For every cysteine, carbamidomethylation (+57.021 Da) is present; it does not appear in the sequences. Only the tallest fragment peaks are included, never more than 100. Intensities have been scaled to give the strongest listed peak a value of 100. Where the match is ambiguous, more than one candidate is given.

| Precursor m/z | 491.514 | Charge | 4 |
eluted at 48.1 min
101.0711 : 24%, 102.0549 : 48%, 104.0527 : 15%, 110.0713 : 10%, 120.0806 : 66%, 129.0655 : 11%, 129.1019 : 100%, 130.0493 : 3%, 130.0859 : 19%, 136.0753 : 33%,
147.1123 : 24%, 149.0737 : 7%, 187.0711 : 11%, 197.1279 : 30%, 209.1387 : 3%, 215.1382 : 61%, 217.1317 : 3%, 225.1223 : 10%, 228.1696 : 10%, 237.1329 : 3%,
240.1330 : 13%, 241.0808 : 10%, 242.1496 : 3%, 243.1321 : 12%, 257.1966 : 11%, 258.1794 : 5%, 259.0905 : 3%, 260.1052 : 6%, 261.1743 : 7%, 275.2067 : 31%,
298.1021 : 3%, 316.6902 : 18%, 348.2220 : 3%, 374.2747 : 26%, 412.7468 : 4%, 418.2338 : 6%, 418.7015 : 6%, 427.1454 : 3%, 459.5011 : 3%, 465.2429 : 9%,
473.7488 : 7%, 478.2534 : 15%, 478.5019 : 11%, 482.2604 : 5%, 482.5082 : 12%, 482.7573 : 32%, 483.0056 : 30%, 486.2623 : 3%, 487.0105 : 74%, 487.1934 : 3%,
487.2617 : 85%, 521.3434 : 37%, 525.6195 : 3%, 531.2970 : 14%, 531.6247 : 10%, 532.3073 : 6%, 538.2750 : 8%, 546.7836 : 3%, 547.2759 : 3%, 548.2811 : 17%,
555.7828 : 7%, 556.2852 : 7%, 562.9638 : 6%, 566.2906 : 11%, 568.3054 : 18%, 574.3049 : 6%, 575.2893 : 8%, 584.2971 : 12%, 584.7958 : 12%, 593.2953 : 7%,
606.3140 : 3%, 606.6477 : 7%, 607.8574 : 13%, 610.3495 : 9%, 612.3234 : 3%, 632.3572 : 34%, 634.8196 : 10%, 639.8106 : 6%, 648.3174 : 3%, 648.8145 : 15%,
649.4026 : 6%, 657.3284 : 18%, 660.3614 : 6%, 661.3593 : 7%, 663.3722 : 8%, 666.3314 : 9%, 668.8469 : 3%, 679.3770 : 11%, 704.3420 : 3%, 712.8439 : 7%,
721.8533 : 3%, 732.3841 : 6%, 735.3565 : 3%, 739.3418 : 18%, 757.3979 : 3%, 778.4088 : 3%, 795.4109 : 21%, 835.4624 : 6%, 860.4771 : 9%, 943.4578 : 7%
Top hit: EIEKKLEEEGEQFVKK (prob. 0.99)
Molecular formula: C87H143N21O30
Calculated monoisotopic mass: 1962.0310 Da
Share of listed intensity explained: 63%
Bonds covered: 12 of 15
Species: Homo sapiens
Precursor neutral mass: 1962.027 Da
Peak labels: 147.1123 (y1+) | 275.2067 (y2+) | 374.2747 (y3+) | 521.3434 (y4+) | 261.1743 (y4++) | 649.4026 (y5+) | 835.4624 (y7+) | 418.2338 (y7++) | 482.7573 (y8++) | 547.2759 (y9++) | 732.3841 (y12++) | 531.2970 (y13+++) | 574.3049 (y14+++) | 243.1321 (b2+) | 593.2953 (b10++) | 721.8533 (b12++) | 606.3140 (b15+++) | 129.1019 (y1-H2O+) | 130.0859 (y1-NH3+) | 257.1966 (y2-H2O+) | 258.1794 (y2-NH3+) | 316.6902 (y5-NH3++) | 473.7488 (y8-H2O++) | 538.2750 (y9-H2O++) | 225.1223 (b2-H2O+) | 482.2604 (b4-H2O+) | 610.3495 (b5-H2O+) | 555.7828 (b9-H2O++) | 556.2852 (b9-NH3++) | 584.2971 (b10-H2O++) | 584.7958 (b10-NH3++) | 648.8145 (b11-H2O++) | 712.8439 (b12-H2O++) | 102.0549 (a1+) | 215.1382 (a2+) | 487.0105 (precursor-H2O++++) | 487.2617 (precursor-NH3++++) | 187.0711 (internal EG) | 228.1696 (internal VK) | 241.0808 (internal EE-H2O) | 259.0905 (internal EE) | 101.0711 (Imm-Q) | 120.0806 (Imm-F) | 606.6477 (b15+++ M+1)

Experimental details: The biological source of the sample is Homo sapiens. Experimental condition: extract: whole proteome; method: triplex SILAC (light/medium/heavy), basic reversed-phase fractionation, Q Exactive; silac mix: light lenalidomide 1 uM, medium lenalidomide 10 uM, heavy DMSO; fraction: 15. Proteolysis was carried out with trypsin. The data were collected using HCD fragmentation.